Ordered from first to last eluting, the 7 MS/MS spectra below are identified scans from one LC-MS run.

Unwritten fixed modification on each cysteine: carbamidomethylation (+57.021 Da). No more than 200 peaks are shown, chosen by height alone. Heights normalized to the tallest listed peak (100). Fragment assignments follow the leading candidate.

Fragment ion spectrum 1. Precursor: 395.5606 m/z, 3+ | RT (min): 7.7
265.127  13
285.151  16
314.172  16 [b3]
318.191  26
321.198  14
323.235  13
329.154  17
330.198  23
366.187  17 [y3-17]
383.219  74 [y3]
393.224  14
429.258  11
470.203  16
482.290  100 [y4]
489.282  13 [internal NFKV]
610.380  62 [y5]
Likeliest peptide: VVDNFKVHAR
Est. probability: 90%
Next best: none
PTMs: none; Theoretical neutral mass: 1183.6462 Da; Precursor neutral mass: 1183.660 Da; Order not fixed by the main ion series: V1-D3, N4-F5, H8-R10

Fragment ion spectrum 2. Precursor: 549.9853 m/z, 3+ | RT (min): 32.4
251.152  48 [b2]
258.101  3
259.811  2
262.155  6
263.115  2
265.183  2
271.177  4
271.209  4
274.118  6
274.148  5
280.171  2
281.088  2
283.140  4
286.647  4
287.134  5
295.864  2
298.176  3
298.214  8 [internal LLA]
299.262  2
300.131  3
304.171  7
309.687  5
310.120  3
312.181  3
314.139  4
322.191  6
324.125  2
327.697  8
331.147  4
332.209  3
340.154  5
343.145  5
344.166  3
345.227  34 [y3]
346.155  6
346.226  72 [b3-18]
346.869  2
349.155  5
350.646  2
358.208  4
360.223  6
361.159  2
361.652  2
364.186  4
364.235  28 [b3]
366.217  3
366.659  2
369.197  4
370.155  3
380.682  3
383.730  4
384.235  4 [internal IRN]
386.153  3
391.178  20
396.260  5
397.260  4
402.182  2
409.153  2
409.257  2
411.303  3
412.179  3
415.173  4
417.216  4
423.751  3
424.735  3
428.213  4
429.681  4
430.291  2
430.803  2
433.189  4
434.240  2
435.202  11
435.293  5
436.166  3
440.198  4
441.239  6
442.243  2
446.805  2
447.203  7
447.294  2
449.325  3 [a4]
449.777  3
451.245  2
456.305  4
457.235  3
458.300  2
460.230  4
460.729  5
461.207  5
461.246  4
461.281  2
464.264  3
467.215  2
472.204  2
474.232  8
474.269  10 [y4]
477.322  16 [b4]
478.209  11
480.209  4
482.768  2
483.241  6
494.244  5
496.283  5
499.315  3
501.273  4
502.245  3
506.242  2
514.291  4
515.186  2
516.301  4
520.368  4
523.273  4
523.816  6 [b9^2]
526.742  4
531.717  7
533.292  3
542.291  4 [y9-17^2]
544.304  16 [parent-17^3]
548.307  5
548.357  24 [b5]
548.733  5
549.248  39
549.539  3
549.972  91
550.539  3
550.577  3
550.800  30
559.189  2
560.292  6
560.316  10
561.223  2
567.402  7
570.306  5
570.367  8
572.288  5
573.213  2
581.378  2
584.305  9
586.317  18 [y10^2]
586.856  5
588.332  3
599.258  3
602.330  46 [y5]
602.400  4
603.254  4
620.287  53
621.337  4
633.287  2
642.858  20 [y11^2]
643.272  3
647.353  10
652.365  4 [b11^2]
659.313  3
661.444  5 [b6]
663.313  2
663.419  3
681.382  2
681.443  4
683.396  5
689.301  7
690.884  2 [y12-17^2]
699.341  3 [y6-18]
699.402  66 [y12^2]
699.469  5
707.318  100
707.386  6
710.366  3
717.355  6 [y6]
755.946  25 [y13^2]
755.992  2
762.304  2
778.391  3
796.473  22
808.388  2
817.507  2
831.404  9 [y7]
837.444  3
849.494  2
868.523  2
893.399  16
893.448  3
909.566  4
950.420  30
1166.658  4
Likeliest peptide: HLLLAIRNDQELGR
Est. probability: 99%
Next best: none
PTMs: none; Theoretical neutral mass: 1646.9216 Da; Precursor neutral mass: 1646.934 Da; Order not fixed by the main ion series: L12-R14
Probably mixed in: FGWSANMER [z=2] - b3 391.18, y3 435.20, b4 478.21, b5 549.25, y5 620.29, y6 707.32, y7 893.40, y8 950.42

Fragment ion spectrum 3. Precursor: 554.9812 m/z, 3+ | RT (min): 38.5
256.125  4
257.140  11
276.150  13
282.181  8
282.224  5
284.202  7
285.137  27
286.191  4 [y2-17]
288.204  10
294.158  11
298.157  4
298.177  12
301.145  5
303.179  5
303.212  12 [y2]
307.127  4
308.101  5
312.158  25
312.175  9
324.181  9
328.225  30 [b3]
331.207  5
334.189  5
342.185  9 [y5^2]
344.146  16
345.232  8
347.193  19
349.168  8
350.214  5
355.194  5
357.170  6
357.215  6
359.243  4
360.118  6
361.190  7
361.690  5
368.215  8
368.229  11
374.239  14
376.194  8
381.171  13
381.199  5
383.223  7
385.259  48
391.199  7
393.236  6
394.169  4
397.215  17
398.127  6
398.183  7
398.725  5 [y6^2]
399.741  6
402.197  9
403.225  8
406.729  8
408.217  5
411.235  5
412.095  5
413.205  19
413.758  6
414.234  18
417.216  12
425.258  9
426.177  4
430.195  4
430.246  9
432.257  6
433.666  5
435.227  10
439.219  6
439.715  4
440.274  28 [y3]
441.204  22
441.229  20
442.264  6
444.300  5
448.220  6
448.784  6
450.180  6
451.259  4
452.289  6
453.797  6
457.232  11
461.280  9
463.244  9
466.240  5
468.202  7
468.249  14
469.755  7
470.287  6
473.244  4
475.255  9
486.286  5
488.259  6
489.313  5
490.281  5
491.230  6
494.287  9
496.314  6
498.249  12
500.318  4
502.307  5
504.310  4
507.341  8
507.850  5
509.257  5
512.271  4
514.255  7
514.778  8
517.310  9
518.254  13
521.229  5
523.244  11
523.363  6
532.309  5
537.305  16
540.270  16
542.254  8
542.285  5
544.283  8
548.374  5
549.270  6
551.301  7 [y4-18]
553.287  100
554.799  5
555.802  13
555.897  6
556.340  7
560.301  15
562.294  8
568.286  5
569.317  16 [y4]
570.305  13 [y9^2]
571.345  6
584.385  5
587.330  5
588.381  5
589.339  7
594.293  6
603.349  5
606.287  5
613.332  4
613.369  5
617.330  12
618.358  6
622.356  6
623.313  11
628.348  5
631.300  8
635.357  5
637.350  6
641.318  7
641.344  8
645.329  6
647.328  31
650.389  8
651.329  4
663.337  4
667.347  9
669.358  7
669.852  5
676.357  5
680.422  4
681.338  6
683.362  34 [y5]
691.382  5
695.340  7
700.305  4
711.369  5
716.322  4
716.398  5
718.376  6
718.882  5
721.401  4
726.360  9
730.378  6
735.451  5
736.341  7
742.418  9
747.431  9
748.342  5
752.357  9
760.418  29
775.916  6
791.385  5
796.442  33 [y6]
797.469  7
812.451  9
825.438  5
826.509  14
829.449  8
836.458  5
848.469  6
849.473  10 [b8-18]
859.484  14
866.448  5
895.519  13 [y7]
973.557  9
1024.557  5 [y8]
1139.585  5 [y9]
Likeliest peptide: LLTPVDEVLNEHKR
Est. probability: 99%
Next best: none
PTMs: none; Theoretical neutral mass: 1661.9101 Da; Precursor neutral mass: 1661.922 Da; Order not fixed by the main ion series: L1-T3, P4-V5, K13-R14

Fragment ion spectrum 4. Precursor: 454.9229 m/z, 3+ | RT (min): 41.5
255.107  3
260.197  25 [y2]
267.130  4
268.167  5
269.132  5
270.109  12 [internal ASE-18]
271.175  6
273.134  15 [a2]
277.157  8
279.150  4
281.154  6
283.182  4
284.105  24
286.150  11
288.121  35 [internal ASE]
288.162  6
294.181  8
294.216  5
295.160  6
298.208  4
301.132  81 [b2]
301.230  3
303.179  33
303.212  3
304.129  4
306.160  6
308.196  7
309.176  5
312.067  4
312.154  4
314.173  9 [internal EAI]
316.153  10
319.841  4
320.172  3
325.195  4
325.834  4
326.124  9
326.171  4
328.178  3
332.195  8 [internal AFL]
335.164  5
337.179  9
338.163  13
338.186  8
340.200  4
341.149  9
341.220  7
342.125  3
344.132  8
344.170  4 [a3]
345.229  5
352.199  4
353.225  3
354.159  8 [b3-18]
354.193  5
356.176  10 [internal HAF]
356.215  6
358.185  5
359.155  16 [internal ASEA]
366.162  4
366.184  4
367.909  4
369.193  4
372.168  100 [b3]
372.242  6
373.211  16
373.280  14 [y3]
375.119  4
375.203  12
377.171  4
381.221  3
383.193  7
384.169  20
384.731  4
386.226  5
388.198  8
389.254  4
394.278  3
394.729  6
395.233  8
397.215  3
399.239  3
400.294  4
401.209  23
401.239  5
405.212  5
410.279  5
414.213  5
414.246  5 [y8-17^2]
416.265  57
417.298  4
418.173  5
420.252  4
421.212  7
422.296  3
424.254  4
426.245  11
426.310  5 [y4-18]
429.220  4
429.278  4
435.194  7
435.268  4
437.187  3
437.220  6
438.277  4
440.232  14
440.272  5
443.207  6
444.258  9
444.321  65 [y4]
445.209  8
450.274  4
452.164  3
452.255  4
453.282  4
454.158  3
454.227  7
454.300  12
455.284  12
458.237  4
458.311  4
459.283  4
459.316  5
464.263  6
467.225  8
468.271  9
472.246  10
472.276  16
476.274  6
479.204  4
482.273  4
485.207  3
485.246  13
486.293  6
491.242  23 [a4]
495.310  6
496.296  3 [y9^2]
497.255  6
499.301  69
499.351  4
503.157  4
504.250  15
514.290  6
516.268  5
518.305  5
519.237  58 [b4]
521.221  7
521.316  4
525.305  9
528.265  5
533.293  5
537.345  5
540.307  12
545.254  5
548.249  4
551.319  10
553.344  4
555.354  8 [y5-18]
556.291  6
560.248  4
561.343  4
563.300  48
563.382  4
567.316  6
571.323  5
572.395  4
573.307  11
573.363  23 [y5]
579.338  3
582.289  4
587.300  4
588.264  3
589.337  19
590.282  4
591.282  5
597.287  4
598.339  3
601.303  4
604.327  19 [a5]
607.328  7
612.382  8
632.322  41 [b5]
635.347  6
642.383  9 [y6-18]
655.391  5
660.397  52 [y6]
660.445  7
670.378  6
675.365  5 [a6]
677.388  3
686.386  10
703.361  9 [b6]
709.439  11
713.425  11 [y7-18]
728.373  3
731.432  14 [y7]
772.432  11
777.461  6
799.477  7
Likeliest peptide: YHAFLASEAIIK
Est. probability: 99%
Next best: none
PTMs: none; Theoretical neutral mass: 1361.7343 Da; Precursor neutral mass: 1361.747 Da; Order not fixed by the main ion series: Y1-H2, I11-K12

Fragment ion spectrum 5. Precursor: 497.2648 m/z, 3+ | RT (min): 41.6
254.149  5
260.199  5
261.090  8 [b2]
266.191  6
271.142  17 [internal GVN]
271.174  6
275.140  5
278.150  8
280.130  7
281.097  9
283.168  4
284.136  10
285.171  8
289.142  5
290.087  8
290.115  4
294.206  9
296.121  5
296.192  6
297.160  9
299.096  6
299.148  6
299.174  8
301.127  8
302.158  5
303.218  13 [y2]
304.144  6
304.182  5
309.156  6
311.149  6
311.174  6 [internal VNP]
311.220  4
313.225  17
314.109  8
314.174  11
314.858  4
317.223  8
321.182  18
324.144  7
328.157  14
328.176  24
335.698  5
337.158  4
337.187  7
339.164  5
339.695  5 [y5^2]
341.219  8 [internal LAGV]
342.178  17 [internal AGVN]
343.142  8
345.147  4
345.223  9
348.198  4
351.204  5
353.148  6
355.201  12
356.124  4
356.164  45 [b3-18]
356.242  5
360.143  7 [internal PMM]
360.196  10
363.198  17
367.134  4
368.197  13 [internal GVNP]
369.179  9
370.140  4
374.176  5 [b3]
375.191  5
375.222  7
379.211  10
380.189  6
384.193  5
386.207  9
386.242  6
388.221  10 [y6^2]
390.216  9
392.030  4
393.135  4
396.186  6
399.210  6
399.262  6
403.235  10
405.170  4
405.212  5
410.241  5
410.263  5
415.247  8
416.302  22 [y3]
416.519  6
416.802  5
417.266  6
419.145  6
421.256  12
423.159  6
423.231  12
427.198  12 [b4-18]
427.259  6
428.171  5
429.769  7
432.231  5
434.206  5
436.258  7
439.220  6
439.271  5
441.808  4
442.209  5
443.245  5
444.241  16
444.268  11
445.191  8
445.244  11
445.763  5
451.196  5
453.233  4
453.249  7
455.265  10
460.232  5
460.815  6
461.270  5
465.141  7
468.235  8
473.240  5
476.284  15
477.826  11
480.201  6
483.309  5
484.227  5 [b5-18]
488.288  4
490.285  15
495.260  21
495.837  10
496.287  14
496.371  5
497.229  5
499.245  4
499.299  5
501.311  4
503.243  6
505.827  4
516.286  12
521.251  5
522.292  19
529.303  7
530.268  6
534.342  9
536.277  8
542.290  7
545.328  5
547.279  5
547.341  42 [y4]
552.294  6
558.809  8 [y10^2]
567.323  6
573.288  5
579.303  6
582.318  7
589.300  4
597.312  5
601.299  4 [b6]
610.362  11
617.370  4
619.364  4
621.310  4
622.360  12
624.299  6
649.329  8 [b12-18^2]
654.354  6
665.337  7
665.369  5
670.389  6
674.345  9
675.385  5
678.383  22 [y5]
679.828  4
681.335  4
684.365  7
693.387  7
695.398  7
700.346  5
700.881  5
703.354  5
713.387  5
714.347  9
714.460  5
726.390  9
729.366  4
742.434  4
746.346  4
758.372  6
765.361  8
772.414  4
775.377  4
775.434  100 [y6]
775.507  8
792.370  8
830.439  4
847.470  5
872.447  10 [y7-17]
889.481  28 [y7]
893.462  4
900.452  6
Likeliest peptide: EMLAGVNPMMIKR
Est. probability: 99%
Next best: none
PTMs: none; Theoretical neutral mass: 1488.7615 Da; Precursor neutral mass: 1488.773 Da; Order not fixed by the main ion series: E1-M2, A4-V6, K12-R13

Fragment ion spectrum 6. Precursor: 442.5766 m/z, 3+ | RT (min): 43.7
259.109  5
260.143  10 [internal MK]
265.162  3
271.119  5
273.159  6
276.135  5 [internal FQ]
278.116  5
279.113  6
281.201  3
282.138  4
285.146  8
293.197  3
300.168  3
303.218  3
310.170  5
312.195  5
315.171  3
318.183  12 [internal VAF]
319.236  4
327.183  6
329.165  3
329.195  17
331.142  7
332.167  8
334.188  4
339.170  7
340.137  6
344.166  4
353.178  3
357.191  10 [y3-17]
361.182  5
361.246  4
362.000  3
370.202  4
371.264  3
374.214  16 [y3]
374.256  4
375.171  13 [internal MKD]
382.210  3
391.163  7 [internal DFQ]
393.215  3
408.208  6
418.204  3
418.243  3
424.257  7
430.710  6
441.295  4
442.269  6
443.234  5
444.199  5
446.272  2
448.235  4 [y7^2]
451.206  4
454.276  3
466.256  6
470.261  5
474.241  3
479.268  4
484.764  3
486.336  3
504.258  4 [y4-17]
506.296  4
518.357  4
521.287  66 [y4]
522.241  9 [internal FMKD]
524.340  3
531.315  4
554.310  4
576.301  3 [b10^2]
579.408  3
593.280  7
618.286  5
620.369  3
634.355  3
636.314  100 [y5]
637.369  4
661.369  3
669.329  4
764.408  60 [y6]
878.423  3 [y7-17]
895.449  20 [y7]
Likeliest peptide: LVAFMKDFQAR
Est. probability: 99%
Next best: none
PTMs: none; Theoretical neutral mass: 1324.6962 Da; Precursor neutral mass: 1324.708 Da; Order not fixed by the main ion series: L1-F4, Q9-A10

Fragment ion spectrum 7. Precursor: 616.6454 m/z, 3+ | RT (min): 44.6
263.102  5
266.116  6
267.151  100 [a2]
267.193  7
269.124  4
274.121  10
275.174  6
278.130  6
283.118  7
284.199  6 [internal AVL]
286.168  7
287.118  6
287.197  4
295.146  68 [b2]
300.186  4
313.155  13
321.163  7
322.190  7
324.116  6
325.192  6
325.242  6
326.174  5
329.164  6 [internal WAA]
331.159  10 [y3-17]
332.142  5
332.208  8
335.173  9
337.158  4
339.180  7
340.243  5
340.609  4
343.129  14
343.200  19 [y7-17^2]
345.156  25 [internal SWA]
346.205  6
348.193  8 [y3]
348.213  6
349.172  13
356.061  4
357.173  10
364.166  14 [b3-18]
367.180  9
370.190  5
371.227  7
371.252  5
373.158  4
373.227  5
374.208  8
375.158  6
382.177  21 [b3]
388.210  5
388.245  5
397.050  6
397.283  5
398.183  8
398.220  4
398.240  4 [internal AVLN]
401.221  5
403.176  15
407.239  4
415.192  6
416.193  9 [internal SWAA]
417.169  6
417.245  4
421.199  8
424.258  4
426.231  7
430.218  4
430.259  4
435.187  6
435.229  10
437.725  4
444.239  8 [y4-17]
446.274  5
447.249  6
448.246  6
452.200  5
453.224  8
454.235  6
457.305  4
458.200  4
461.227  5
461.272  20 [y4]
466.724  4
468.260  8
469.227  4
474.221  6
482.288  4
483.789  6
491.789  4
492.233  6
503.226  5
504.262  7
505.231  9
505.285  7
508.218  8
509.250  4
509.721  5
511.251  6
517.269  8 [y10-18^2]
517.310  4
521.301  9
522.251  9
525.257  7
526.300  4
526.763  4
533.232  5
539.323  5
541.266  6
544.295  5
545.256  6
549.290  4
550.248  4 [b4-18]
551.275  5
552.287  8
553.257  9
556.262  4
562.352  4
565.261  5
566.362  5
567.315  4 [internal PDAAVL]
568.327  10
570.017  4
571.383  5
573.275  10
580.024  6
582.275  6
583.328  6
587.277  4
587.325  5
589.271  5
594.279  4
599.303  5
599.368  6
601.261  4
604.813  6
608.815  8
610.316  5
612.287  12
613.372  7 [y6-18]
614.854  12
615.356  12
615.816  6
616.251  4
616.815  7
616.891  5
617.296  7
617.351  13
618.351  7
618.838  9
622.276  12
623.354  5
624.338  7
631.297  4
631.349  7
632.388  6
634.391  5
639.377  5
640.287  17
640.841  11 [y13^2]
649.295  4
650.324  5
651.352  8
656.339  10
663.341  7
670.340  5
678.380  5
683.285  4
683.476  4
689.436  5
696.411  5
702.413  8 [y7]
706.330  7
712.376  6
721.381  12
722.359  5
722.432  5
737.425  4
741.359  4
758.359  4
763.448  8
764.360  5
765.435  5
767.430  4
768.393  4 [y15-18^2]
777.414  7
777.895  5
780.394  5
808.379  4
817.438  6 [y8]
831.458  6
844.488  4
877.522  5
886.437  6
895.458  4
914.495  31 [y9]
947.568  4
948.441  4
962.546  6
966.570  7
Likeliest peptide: FFSWAASHPDAAVLNSK
Est. probability: 99%
Next best: none
PTMs: none; Theoretical neutral mass: 1846.9002 Da; Precursor neutral mass: 1846.914 Da; Order not fixed by the main ion series: A5-H8, A11-V13, N15-K17

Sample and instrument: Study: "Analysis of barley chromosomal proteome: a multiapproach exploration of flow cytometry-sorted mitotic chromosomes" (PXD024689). Sample: Hordeum vulgare. Conditions of this sample: strain: Morex. Digestion protease: trypsin. Acquisition instrument: maXis.